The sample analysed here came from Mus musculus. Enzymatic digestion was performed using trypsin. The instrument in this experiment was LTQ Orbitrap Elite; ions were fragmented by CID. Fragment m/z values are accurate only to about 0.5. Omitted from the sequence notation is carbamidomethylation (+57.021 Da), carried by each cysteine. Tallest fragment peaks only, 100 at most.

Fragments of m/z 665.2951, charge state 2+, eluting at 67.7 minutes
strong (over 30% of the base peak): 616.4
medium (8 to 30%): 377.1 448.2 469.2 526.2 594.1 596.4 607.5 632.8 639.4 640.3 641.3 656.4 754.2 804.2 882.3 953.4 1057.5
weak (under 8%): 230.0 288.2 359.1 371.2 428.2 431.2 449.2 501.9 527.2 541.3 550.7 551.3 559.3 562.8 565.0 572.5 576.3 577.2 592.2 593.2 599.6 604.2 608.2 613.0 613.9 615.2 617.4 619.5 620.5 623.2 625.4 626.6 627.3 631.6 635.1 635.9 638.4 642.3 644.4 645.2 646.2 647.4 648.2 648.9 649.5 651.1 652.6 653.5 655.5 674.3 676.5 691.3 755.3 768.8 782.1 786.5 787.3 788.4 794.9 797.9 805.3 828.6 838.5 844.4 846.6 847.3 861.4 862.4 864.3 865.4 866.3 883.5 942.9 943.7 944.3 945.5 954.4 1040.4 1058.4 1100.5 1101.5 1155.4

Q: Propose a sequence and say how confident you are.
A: {"DNFAQDLGT[Phospho]LR": 0.99}

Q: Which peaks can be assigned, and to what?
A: precursor-98(2+) 616.4 | y4 526.2 | y6 754.2 | y8 953.4 | b7 804.2 | y3 469.2 | b4 448.2 | b10-98 1057.5 | y5 639.4 | b3 377.1 | y7 882.3 | b5 576.3 | y7-17 865.4 | b7-17 787.3 | b8 861.4 | y8 13C 954.4 | y6 13C 755.3 | y7-17 13C 866.3 | y4-98 428.2 | b10 1155.4 | b8-17 844.4 | b10-98 13C 1058.4 | b9-98 944.3 | y2 288.2 | b6 691.3 | b7 13C 805.3 | b4-17 431.2 | b6-17 674.3 | y3-98 371.2 | b5 13C 577.2 | y7 13C 883.5 | y4 13C 527.2 | y5-98 541.3 | b8 13C 862.4 | b2 230.0 | y9 1100.5 | b4 13C 449.2 | y7-18 864.3 | b7-17 13C 788.4 | b9-98 13C 945.5 | b3-18 359.1 | y9 13C 1101.5

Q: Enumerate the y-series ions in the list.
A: y2, y3, y4, y5, y6, y7, y8 and y9.